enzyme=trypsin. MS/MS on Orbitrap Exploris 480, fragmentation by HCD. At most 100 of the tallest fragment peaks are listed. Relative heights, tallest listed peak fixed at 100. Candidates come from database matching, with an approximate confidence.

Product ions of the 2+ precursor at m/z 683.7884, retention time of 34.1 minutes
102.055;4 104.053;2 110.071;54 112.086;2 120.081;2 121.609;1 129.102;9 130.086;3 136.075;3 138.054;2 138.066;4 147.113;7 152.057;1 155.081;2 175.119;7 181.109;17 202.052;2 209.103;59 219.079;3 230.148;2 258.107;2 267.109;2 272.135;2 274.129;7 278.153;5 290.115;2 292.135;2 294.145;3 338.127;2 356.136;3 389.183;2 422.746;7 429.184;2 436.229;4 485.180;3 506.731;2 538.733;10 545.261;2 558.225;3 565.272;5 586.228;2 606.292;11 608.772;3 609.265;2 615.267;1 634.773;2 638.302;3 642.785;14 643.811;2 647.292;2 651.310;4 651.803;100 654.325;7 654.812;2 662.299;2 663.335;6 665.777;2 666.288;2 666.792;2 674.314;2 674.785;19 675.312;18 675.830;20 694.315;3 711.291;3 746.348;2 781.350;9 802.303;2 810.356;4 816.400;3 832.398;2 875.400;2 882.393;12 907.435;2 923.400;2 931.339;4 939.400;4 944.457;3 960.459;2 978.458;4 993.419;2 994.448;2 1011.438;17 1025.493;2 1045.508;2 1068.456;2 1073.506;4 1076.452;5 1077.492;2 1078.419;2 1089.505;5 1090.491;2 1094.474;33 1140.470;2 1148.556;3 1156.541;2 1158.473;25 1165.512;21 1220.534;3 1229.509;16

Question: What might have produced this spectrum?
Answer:
* HAM[Oxidation]ETSEEFNR - 0.99

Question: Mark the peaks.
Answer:
ion	m/z
imm. E	102.055
imm. M	104.053
imm. H	110.071
imm. R-17	112.086
imm. F	120.081
y1	175.119
a2	181.109
b2	209.103
y2-17	272.135
b3-18	338.127
b3	356.136
y3	436.229
b4	485.180
y4	565.272
b5	586.228
b6-64	609.265
prec-18^2+	674.785
y5	694.315
y6	781.350
b7	802.303
y7	882.393
b8	931.339
y8-18	993.419
y8	1011.438
b9	1078.419
y9-64	1094.474
y9-18	1140.470
y9	1158.473
y10-64	1165.512
y10	1229.509
Further peaks fit a co-eluting peptide: RAMAVASEQEM[Oxidation]K (2+, m/z 683.83): y1 147.113, y2 294.145, b8 816.400, b9 944.457, b10 1073.506, b11 1220.534